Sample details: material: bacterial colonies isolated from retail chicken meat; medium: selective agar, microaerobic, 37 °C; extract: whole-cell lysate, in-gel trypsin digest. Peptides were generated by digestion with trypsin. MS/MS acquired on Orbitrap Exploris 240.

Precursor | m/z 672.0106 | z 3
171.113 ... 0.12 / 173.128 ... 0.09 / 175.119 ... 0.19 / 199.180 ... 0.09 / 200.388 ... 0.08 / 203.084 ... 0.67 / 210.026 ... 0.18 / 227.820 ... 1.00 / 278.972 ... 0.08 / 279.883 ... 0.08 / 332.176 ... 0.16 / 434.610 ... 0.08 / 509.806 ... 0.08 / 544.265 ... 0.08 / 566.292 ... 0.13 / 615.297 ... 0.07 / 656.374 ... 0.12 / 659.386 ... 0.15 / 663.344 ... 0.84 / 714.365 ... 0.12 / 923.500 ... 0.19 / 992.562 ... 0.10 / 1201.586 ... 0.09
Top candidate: AVSVEEVVDYFLPYVER, confident
PTMs: none; Chemical formula: C94H140N20O29; Calculated mass: 2013.0095 Da; Share of listed intensity explained: 40%; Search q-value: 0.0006; Residues the ladder does not order: A1-V2, S3-E6, D9-Y10, F11-L12, Y14-E16
Annotated peaks:
mz,ion
175.119,y1
566.292,y4
663.344,y5
332.176,y5 2+
923.500,y7
1201.586,y9
171.113,b2
615.297,b6
714.365,b7